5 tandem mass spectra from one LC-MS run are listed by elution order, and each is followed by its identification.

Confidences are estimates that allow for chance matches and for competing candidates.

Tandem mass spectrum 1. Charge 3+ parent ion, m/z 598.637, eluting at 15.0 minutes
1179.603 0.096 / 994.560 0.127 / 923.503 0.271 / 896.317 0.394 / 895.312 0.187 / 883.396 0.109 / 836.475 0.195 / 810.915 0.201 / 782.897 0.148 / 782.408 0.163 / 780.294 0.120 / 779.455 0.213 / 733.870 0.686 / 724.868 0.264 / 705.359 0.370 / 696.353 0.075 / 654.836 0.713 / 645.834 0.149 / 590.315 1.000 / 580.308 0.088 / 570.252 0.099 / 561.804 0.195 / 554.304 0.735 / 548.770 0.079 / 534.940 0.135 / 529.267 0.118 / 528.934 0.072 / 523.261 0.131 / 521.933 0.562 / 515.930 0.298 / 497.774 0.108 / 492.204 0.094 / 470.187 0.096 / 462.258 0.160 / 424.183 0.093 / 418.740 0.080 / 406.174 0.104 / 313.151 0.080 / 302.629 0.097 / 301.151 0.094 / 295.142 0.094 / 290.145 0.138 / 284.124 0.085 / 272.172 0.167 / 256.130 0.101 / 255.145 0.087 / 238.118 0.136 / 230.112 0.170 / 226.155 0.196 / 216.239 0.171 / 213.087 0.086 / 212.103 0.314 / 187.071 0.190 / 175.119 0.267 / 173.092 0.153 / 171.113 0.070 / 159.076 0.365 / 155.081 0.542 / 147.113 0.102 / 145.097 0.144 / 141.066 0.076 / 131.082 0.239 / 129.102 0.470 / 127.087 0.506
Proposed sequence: ATGPGTEGGAASGPKPGQPR selected as M+1 (near certain)
Protein: Cysteine and glycine rich protein 1 (EmuJ_000893500, A0A068YGD9)
Neutral mass: 1792.889 Da (M+1 peak)
Order not fixed by the main ion series: A1-T2, G9-A10, P14-K15, P16-Q18
Matched peaks:
1179.603 0.096 [?] / 994.560 0.127 [?] / 923.503 0.271 [y9] / 896.317 0.394 [?] / 895.312 0.187 [?] / 883.396 0.109 [?] / 836.475 0.195 [y8] / 810.915 0.201 [y18^2] / 782.897 0.148 [?] / 782.408 0.163 [?] / 780.294 0.120 [?] / 779.455 0.213 [y7] / 733.870 0.686 [y16^2] / 724.868 0.264 [y16-H2O^2] / 705.359 0.370 [y15^2] / 696.353 0.075 [y15-H2O^2] / 654.836 0.713 [y14^2] / 645.834 0.149 [y14-H2O^2] / 590.315 1.000 [y13^2] / 580.308 0.088 [?] / 570.252 0.099 [?] / 561.804 0.195 [y12^2] / 554.304 0.735 [y5] / 548.770 0.079 [?] / 534.940 0.135 [?] / 529.267 0.118 [?] / 528.934 0.072 [?] / 523.261 0.131 [?] / 521.933 0.562 [y17^3] / 515.930 0.298 [?] / 497.774 0.108 [y10^2] / 492.204 0.094 [?] / 470.187 0.096 [?] / 462.258 0.160 [y9^2] / 424.183 0.093 [?] / 418.740 0.080 [y8^2] / 406.174 0.104 [?] / 313.151 0.080 [internal-TGPG] / 302.629 0.097 [?] / 301.151 0.094 [?] / 295.142 0.094 [?] / 290.145 0.138 [?] / 284.124 0.085 [?] / 272.172 0.167 [y2] / 256.130 0.101 [internal-TGP] / 255.145 0.087 [y2-NH3] / 238.118 0.136 [internal-TGP-H2O] / 230.112 0.170 [b3] / 226.155 0.196 [internal-PK] / 216.239 0.171 [?] / 213.087 0.086 [?] / 212.103 0.314 [b3-H2O] / 187.071 0.190 [internal-EG] / 175.119 0.267 [y1] / 173.092 0.153 [b2] / 171.113 0.070 [?] / 159.076 0.365 [internal-TG] / 155.081 0.542 [b2-H2O] / 147.113 0.102 [?] / 145.097 0.144 [a2] / 141.066 0.076 [internal-TG-H2O] / 131.082 0.239 [internal-TG-CO] / 129.102 0.470 [?] / 127.087 0.506 [?]

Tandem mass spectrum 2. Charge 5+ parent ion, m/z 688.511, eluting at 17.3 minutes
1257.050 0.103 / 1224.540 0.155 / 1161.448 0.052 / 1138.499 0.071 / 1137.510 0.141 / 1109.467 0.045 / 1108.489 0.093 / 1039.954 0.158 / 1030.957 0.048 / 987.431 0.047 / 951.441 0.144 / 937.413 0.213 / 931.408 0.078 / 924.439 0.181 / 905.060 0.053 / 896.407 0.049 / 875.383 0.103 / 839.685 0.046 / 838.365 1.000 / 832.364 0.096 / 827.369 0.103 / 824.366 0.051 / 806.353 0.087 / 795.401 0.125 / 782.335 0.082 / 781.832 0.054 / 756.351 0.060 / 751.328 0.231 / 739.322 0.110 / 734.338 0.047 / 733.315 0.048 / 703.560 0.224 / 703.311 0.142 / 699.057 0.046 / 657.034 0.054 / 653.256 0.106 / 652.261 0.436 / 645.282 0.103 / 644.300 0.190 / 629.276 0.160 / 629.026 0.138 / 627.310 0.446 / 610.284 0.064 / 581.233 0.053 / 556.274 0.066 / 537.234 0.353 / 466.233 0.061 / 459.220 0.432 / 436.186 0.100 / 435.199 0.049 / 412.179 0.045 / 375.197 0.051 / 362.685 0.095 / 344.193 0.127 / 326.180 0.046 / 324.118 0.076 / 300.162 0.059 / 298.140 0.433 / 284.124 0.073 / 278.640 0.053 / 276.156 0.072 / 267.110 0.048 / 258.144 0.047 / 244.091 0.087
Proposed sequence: SKQDPAPAEPAEHGSGSHGEDKSGELSVDTC[+57.0215]EK selected as M+2 (near certain)
Protein: Vacuolar protein sorting associated protein VTA1 (A0A068YAL4)
Neutral mass: 3437.519 Da (M+2 peak)
Order not fixed by the main ion series: S1-Q3, P10-A11, G14-H18, G19-E20, D21-K22, G24-E25, E32-K33
Matched peaks:
1257.050 0.103 [y24^2] / 1224.540 0.155 [y11] / 1161.448 0.052 [?] / 1138.499 0.071 [?] / 1137.510 0.141 [y10] / 1109.467 0.045 [?] / 1108.489 0.093 [y21^2] / 1039.954 0.158 [y20^2] / 1030.957 0.048 [y20-H2O^2] / 987.431 0.047 [?] / 951.441 0.144 [y8] / 937.413 0.213 [y27^3] / 931.408 0.078 [?] / 924.439 0.181 [b9] / 905.060 0.053 [y26^3] / 896.407 0.049 [?] / 875.383 0.103 [?] / 839.685 0.046 [?] / 838.365 1.000 [y7] / 832.364 0.096 [?] / 827.369 0.103 [y15^2] / 824.366 0.051 [?] / 806.353 0.087 [?] / 795.401 0.125 [b8] / 782.335 0.082 [y22^3] / 781.832 0.054 [?] / 756.351 0.060 [?] / 751.328 0.231 [y6] / 739.322 0.110 [y21^3] / 734.338 0.047 [y13^2] / 733.315 0.048 [y6-H2O] / 703.560 0.224 [?] / 703.311 0.142 [?] / 699.057 0.046 [?] / 657.034 0.054 [?] / 653.256 0.106 [?] / 652.261 0.436 [y5] / 645.282 0.103 [?] / 644.300 0.190 [?] / 629.276 0.160 [?] / 629.026 0.138 [?] / 627.310 0.446 [b6] / 610.284 0.064 [b6-NH3] / 581.233 0.053 [?] / 556.274 0.066 [b5] / 537.234 0.353 [y4] / 466.233 0.061 [internal-PAPAE] / 459.220 0.432 [b4] / 436.186 0.100 [y3] / 435.199 0.049 [internal-PAEH] / 412.179 0.045 [?] / 375.197 0.051 [?] / 362.685 0.095 [b7^2] / 344.193 0.127 [b3] / 326.180 0.046 [b3-H2O] / 324.118 0.076 [?] / 300.162 0.059 [?] / 298.140 0.433 [internal-PAE] / 284.124 0.073 [internal-DPA] / 278.640 0.053 [b5^2] / 276.156 0.072 [y2] / 267.110 0.048 [internal-EH] / 258.144 0.047 [y2-H2O] / 244.091 0.087 [internal-QD]

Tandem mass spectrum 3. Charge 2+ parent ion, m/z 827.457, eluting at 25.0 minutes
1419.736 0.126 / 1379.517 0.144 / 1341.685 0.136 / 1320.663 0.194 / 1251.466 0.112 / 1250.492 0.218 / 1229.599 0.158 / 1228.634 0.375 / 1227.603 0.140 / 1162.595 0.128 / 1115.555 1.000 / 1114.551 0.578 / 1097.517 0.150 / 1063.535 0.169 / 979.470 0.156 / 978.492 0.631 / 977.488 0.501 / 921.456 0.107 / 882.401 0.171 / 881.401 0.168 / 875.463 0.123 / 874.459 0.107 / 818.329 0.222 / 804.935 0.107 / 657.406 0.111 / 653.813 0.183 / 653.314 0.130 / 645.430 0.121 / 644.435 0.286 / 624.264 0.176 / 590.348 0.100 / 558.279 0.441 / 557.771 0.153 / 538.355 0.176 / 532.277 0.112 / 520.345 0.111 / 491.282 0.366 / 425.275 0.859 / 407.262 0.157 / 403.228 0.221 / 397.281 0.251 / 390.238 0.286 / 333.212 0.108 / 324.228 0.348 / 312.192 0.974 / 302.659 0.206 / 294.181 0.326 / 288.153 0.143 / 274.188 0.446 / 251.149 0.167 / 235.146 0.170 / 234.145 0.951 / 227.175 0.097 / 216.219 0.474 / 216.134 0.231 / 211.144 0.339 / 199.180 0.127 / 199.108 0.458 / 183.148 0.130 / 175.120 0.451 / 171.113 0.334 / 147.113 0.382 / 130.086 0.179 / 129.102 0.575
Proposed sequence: TPLLIHGSNEVTGVSK selected as M+2 (near certain)
Protein: Metaxin 1 (EmuJ_000092500, A0A087VYH0)
Neutral mass: 1652.899 Da (M+2 peak)
Order not fixed by the main ion series: T1-P2, G7-E10
Matched peaks:
1419.736 0.126 [?] / 1379.517 0.144 [?] / 1341.685 0.136 [?] / 1320.663 0.194 [?] / 1251.466 0.112 [?] / 1250.492 0.218 [?] / 1229.599 0.158 [?] / 1228.634 0.375 [?] / 1227.603 0.140 [?] / 1162.595 0.128 [?] / 1115.555 1.000 [y11+i] / 1114.551 0.578 [y11] / 1097.517 0.150 [y11-NH3] / 1063.535 0.169 [?] / 979.470 0.156 [?] / 978.492 0.631 [y10+i] / 977.488 0.501 [y10] / 921.456 0.107 [?] / 882.401 0.171 [?] / 881.401 0.168 [?] / 875.463 0.123 [?] / 874.459 0.107 [?] / 818.329 0.222 [?] / 804.935 0.107 [?] / 657.406 0.111 [b6-H2O] / 653.813 0.183 [?] / 653.314 0.130 [?] / 645.430 0.121 [?] / 644.435 0.286 [?] / 624.264 0.176 [?] / 590.348 0.100 [y6] / 558.279 0.441 [?] / 557.771 0.153 [y11^2] / 538.355 0.176 [b5] / 532.277 0.112 [?] / 520.345 0.111 [b5-H2O] / 491.282 0.366 [y5] / 425.275 0.859 [b4] / 407.262 0.157 [b4-H2O] / 403.228 0.221 [?] / 397.281 0.251 [a4] / 390.238 0.286 [y4] / 333.212 0.108 [y3] / 324.228 0.348 [internal-PLL] / 312.192 0.974 [b3] / 302.659 0.206 [?] / 294.181 0.326 [b3-H2O] / 288.153 0.143 [?] / 274.188 0.446 [?] / 251.149 0.167 [internal-IH] / 235.146 0.170 [?] / 234.145 0.951 [y2] / 227.175 0.097 [internal-LL] / 216.219 0.474 [?] / 216.134 0.231 [y2-H2O] / 211.144 0.339 [internal-PL] / 199.180 0.127 [internal-LL-CO] / 199.108 0.458 [b2] / 183.148 0.130 [internal-PL-CO] / 175.120 0.451 [?] / 171.113 0.334 [a2] / 147.113 0.382 [y1] / 130.086 0.179 [y1-NH3] / 129.102 0.575 [y1-H2O]

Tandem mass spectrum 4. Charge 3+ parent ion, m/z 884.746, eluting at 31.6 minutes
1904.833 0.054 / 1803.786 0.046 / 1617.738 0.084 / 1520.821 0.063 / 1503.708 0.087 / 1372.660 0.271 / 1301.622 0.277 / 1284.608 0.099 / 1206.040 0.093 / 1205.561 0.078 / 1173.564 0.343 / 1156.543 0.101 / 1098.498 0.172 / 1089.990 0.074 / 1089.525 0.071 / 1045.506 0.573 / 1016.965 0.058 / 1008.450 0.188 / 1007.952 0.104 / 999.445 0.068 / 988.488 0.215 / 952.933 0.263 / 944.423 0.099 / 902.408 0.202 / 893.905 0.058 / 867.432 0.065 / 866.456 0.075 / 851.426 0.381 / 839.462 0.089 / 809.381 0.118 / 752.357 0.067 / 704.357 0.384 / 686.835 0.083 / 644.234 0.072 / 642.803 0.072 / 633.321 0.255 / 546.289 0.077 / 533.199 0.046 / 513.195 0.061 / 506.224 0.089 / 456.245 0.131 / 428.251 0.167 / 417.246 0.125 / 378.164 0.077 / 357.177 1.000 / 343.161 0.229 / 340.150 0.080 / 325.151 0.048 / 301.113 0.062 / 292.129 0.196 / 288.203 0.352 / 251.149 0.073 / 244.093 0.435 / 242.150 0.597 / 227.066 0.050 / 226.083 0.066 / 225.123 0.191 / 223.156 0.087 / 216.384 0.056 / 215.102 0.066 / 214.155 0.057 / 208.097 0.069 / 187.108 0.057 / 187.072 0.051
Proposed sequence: IQDVYQTGENMAQQGHFASEEIR selected as M+1 (near certain)
Protein: Spectrin alpha actinin (EmuJ_000151600, A0A087VZH0)
Neutral mass: 2651.216 Da (M+1 peak)
Order not fixed by the main ion series: I1-Q2, G8-E9, I22-R23
Matched peaks:
1904.833 0.054 [?] / 1803.786 0.046 [?] / 1617.738 0.084 [y14] / 1520.821 0.063 [?] / 1503.708 0.087 [y13] / 1372.660 0.271 [y12] / 1301.622 0.277 [y11] / 1284.608 0.099 [y11-NH3] / 1206.040 0.093 [?] / 1205.561 0.078 [?] / 1173.564 0.343 [y10] / 1156.543 0.101 [y10-NH3] / 1098.498 0.172 [y19^2] / 1089.990 0.074 [?] / 1089.525 0.071 [?] / 1045.506 0.573 [y9] / 1016.965 0.058 [y18^2] / 1008.450 0.188 [y18-NH3^2] / 1007.952 0.104 [y18-H2O^2] / 999.445 0.068 [?] / 988.488 0.215 [y8] / 952.933 0.263 [y17^2] / 944.423 0.099 [y17-NH3^2] / 902.408 0.202 [y16^2] / 893.905 0.058 [?] / 867.432 0.065 [?] / 866.456 0.075 [?] / 851.426 0.381 [y7] / 839.462 0.089 [?] / 809.381 0.118 [y14^2] / 752.357 0.067 [y13^2] / 704.357 0.384 [y6] / 686.835 0.083 [y12^2] / 644.234 0.072 [?] / 642.803 0.072 [y11-NH3^2] / 633.321 0.255 [y5] / 546.289 0.077 [y4] / 533.199 0.046 [?] / 513.195 0.061 [?] / 506.224 0.089 [internal-QDVY] / 456.245 0.131 [b4] / 428.251 0.167 [a4] / 417.246 0.125 [y3] / 378.164 0.077 [internal-DVY] / 357.177 1.000 [b3] / 343.161 0.229 [internal-QDV] / 340.150 0.080 [b3-NH3] / 325.151 0.048 [?] / 301.113 0.062 [internal-GEN] / 292.129 0.196 [internal-YQ] / 288.203 0.352 [y2] / 251.149 0.073 [?] / 244.093 0.435 [internal-QD] / 242.150 0.597 [b2] / 227.066 0.050 [?] / 226.083 0.066 [?] / 225.123 0.191 [b2-NH3] / 223.156 0.087 [?] / 216.384 0.056 [?] / 215.102 0.066 [internal-DV] / 214.155 0.057 [a2] / 208.097 0.069 [?] / 187.108 0.057 [internal-DV-CO] / 187.072 0.051 [internal-GE]

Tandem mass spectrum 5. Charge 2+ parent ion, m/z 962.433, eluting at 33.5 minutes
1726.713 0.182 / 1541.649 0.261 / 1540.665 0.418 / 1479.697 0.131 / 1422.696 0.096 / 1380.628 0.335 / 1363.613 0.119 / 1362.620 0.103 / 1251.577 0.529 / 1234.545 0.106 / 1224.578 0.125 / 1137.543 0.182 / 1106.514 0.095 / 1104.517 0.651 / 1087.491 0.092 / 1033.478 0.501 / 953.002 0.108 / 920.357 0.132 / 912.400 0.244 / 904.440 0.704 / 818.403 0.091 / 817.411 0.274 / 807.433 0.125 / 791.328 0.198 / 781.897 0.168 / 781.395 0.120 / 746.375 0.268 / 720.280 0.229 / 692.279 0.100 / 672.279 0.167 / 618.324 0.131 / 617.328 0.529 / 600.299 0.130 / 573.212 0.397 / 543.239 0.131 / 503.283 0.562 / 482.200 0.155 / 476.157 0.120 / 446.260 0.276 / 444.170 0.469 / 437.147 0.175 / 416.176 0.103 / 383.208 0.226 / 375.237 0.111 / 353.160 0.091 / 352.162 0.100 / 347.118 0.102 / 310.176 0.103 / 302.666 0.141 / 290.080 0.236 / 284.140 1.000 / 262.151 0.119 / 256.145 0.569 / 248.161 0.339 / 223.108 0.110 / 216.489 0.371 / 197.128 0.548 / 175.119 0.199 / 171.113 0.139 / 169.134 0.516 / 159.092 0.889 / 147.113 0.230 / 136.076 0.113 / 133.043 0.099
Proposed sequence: VPWC[+57.0215]EFAESAENGPTTK selected as M+1 (near certain)
Protein: Beta-ureidopropionase (EmuJ_000482700, A0A068XZC7)
Neutral mass: 1922.851 Da (M+1 peak)
Order not fixed by the main ion series: P14-T15
Matched peaks:
1726.713 0.182 [y15] / 1541.649 0.261 [?] / 1540.665 0.418 [y14] / 1479.697 0.131 [?] / 1422.696 0.096 [?] / 1380.628 0.335 [y13] / 1363.613 0.119 [y13-NH3] / 1362.620 0.103 [y13-H2O] / 1251.577 0.529 [y12] / 1234.545 0.106 [y12-NH3] / 1224.578 0.125 [?] / 1137.543 0.182 [?] / 1106.514 0.095 [?] / 1104.517 0.651 [y11] / 1087.491 0.092 [y11-NH3] / 1033.478 0.501 [y10] / 953.002 0.108 [?] / 920.357 0.132 [?] / 912.400 0.244 [y16^2] / 904.440 0.704 [y9] / 818.403 0.091 [?] / 817.411 0.274 [y8] / 807.433 0.125 [?] / 791.328 0.198 [?] / 781.897 0.168 [?] / 781.395 0.120 [?] / 746.375 0.268 [y7] / 720.280 0.229 [internal-PWC[+57.0215]EF] / 692.279 0.100 [?] / 672.279 0.167 [b5] / 618.324 0.131 [?] / 617.328 0.529 [y6] / 600.299 0.130 [y6-NH3] / 573.212 0.397 [internal-PWC[+57.0215]E] / 543.239 0.131 [b4] / 503.283 0.562 [y5] / 482.200 0.155 [?] / 476.157 0.120 [internal-WC[+57.0215]E] / 446.260 0.276 [y4] / 444.170 0.469 [internal-PWC[+57.0215]] / 437.147 0.175 [internal-C[+57.0215]EF] / 416.176 0.103 [?] / 383.208 0.226 [b3] / 375.237 0.111 [?] / 353.160 0.091 [?] / 352.162 0.100 [?] / 347.118 0.102 [internal-WC[+57.0215]] / 310.176 0.103 [?] / 302.666 0.141 [?] / 290.080 0.236 [internal-C[+57.0215]E] / 284.140 1.000 [internal-PW] / 262.151 0.119 [?] / 256.145 0.569 [internal-PW-CO] / 248.161 0.339 [y2] / 223.108 0.110 [?] / 216.489 0.371 [?] / 197.128 0.548 [b2] / 175.119 0.199 [?] / 171.113 0.139 [?] / 169.134 0.516 [a2] / 159.092 0.889 [immonium W] / 147.113 0.230 [y1] / 136.076 0.113 [?] / 133.043 0.099 [immonium C(cam)]

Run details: The sample material stems from Echinococcus multilocularis. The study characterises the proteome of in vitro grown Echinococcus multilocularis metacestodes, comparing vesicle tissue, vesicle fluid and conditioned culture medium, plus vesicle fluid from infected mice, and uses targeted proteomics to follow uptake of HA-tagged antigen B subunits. Vesicle tissue lysed in 8 M urea, reduced, alkylated, short SDS-PAGE, lane cut into five slices, in-gel trypsin digestion; nanoLC C18 40-min gradient on Q Exactive, data-dependent top-10 label-free acquisition. Sample conditions: material: metacestode vesicle tissue; method: nanoLC C18, Q Exactive, data-dependent label-free. Digested with trypsin. Which fragmentation method? HCD.